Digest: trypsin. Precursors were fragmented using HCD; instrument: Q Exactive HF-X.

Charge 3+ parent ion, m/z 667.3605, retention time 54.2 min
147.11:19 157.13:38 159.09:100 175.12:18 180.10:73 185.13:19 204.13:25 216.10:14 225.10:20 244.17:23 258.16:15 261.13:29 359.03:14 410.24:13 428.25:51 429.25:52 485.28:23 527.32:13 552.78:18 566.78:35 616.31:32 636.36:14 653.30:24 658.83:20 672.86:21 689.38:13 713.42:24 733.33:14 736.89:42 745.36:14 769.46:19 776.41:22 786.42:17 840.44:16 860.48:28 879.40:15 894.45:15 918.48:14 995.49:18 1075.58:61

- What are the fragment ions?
  147.11: y(1) +K | 204.13: y(2) +G | 429.25: y(4) +PQ | 769.46: y(7) +IQV | 653.30: b(5) | 894.45: b(7) +LQ | 995.49: b(8) +T | 566.78: b(9)^2+ +H | 616.31: b(10)^2+ +V | 672.86: b(11)^2+ +I | 736.89: b(12)^2+ +Q | 786.42: b(13)^2+ +V | 261.13: b(4)-NH3^2+ | 918.48: b(16)-H2O^2+

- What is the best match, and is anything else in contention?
  RAYFDLQTHVIQVPQGK (almost certain)
Apparently also in the isolation window: IM[+15.9949]NTFSVVPSPK (2+), giving 244.17: y(2) | 428.25: y(4) | 527.32: y(5) | 713.42: y(7) | 860.48: y(8) | 1075.58: y(10)